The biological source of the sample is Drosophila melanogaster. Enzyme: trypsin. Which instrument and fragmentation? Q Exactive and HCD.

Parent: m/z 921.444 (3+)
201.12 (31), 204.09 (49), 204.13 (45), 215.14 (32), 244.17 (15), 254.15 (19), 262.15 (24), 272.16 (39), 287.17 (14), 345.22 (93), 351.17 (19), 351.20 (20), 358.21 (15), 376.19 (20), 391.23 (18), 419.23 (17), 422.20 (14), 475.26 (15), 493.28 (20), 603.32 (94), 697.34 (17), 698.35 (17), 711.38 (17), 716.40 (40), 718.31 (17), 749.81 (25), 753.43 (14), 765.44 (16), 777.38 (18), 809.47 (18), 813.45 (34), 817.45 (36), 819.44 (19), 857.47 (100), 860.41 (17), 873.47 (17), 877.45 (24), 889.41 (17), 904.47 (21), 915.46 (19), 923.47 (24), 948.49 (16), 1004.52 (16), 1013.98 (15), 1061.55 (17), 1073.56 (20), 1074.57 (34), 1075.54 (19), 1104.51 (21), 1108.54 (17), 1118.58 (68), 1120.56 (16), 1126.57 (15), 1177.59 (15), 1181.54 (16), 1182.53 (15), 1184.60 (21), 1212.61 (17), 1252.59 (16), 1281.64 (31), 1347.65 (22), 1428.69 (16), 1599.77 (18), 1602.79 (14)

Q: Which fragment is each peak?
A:
y(2) +GK 204.13
y(3) +F 351.20
y(5) +AA 493.28
y(7) +FL 753.43
y(10) +GGH 1004.52
y(11) +G 1061.55
y(12) +G 1118.58
y(13) +Y 1281.64
y(14) +F 1428.69
y(16) +GN 1599.77
y(21)++ 1013.98
b(2) +TL 215.14
b(3) +G 272.16
b(4) +F 419.23
y(8)-NH3 873.47
b(3)-H2O 254.15
a(3) 244.17
a(4) 391.23

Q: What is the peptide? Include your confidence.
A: TLGFLGM[Oxidation]GGQGQGNFYGGGGHFLAAFGK [high, 99%]

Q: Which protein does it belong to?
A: Hemolectin, isoform B (Hml, M9PCE5), residues 113 to 140.

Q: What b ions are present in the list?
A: b2, b3 and b4.

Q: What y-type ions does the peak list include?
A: y2, y3, y5, y7, y10, y11, y12, y13, y14, y16 and y21.